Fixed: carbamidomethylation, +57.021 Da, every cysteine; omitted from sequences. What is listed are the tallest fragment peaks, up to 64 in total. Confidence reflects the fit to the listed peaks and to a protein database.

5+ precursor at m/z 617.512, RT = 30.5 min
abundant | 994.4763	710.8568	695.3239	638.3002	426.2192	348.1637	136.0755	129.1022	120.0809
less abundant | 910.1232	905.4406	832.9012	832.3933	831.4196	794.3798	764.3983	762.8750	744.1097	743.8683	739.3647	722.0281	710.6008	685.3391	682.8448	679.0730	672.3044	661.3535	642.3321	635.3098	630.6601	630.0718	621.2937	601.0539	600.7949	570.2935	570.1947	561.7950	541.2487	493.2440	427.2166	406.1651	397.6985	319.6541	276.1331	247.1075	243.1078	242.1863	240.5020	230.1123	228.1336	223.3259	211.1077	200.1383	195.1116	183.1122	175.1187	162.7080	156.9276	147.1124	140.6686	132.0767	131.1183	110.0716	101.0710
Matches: {"LNQYFQKEKIQGEYKYTQVGPDHNR": 0.90}
Monoisotopic mass: 3082.5261 Da; Explained intensity: 51%; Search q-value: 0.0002; Precursor neutral mass: 3082.524 Da; Stretches of unproven order: L1-N2, Y4-Q6, K7-Q11, G12-E13, Y14-Q18, H23-N24
Interpreted peaks: 175.1187 y1 +R | 426.2192 y3 +HN | 541.2487 y4 +D | 638.3002 y5 +P | 319.6541 y5 2+ | 695.3239 y6 +G | 348.1637 y6 2+ | 397.6985 y7 2+ +V | 739.3647 y12 2+ | 493.2440 y12 3+ | 832.3933 y14 2+ +GE | 910.1232 y22 3+ | 228.1336 b2 +LN | 794.3798 b6 | 211.1077 b2-NH3 | 905.4406 b7-NH3 | 200.1383 a2 | 230.1123 int(TQ) | 242.1863 int(KI) | 243.1078 int(NQ) | 276.1331 int(FQ) | 101.0710 imm Q | 110.0716 imm H | 120.0809 imm F | 136.0755 imm Y | 832.9012 y14 2+ 13C

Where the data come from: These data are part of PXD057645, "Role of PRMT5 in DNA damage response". Sample: Homo sapiens. Digested with trypsin. The instrument was Orbitrap Exploris 240, and the fragmentation method was HCD.